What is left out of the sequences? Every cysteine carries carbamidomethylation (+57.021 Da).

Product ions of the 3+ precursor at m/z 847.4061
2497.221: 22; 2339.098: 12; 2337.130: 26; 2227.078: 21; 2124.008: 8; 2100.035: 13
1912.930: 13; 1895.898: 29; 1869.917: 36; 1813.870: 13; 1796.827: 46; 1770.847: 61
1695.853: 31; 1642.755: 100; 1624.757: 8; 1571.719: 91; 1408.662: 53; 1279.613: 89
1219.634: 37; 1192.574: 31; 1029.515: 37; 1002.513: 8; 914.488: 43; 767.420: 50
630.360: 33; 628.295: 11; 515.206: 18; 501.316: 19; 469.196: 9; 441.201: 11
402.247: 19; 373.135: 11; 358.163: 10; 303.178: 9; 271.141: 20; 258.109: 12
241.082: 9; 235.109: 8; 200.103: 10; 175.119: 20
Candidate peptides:
1. AAQEDIVK[Carbamyl]AYESYDFHEVVQR (confidence 90%)
Modifications: carbamylation on K8; Molecular formula: C112H166N30O38; Calculated mass: 2539.1979 Da; Matched intensity: 73%; Bonds covered: 17 of 20; Protein: Isoleucine--tRNA ligase (ileS, A0A7H8U9I7); Location: 694-714; Protein's organism: Enterobacter cloacae
Explained peaks: 175.119: y1 | 200.103: internal AQ | 235.109: internal AY | 258.109: internal QE | 271.141: b3 | 303.178: y2 | 358.163: internal EDI | 373.135: internal QED | 402.247: y3 | 501.316: y4 | 515.206: b5 | 628.295: b6 | 630.360: y5 | 767.420: y6 | 914.488: y7 | 1029.515: y8 | 1192.574: y9 | 1279.613: y10 | 1408.662: y11 | 1571.719: y12 | 1624.757: y13-H2O | 1642.755: y13 | 1796.827: y14-NH3 | 1813.870: y14 | 1895.898: y15-NH3 | 1912.930: y15 | 2124.008: y17-NH3

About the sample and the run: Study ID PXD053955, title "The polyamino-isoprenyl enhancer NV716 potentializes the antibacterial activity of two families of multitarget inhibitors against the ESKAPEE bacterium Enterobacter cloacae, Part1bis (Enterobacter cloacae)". The analysed material came from Enterobacter cloacae. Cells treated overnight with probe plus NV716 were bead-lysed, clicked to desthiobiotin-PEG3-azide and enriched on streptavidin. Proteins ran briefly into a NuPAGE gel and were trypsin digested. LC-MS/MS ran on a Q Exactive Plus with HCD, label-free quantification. Proteins were subjected to digestion with trypsin. Instrument: Q Exactive Plus. Fragment m/z values are singly charged equivalents where a charge could be assigned, and as recorded otherwise.